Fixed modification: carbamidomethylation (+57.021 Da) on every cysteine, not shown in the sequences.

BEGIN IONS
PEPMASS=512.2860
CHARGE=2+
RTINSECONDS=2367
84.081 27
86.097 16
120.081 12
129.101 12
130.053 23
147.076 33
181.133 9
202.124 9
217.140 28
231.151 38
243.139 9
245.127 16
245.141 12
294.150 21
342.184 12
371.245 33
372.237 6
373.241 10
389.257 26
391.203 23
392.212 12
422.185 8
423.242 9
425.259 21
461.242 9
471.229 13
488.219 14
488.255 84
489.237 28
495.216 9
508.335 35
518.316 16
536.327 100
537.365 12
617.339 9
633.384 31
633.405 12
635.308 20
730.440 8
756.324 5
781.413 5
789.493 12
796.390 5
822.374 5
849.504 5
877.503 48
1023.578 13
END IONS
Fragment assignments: {"84.08": "K-NH3 immonium", "86.10": "L/I immonium", "120.08": "F immonium", "130.05": "y1-NH3", "147.08": "y1", "294.15": "y2", "342.18": "FPP internal", "371.25": "b3-H2O", "372.24": "b3-NH3", "389.26": "b3", "391.20": "y3", "471.23": "y4-NH3", "488.26": "y4", "508.34": "a4", "518.32": "b4-H2O", "536.33": "b4", "633.38": "b5", "635.31": "y5", "730.44": "b6", "849.50": "a7", "877.50": "b7", "1023.58": "precursor"}
Match: KFIFPPFQ
Probability correct: 0.99
Alternatives: none
Mods: none | Monoisotopic mass: 1022.5589 Da | Share of listed intensity explained: 66% | Bonds covered: 5 of 7 | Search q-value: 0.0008 | Residues whose order the peaks leave open: K1-I3

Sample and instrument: organism=Schistosoma haematobium. Adult/egg ES from 72 h serum-free Basch culture, tegument by freeze/thaw/vortex, SEA by urea/SDS lysis; OFFGEL fractionation (24 fractions) or in-solution trypsin digest; C18 nanoLC, TripleTOF 5600 DDA (IDA, top 20). The sample: run type: fraction series; strain: Egyptian strain; extract: OFFGEL fraction, trypsin digest; fraction: 8. Digested with trypsin. MS used: TripleTOF 5600.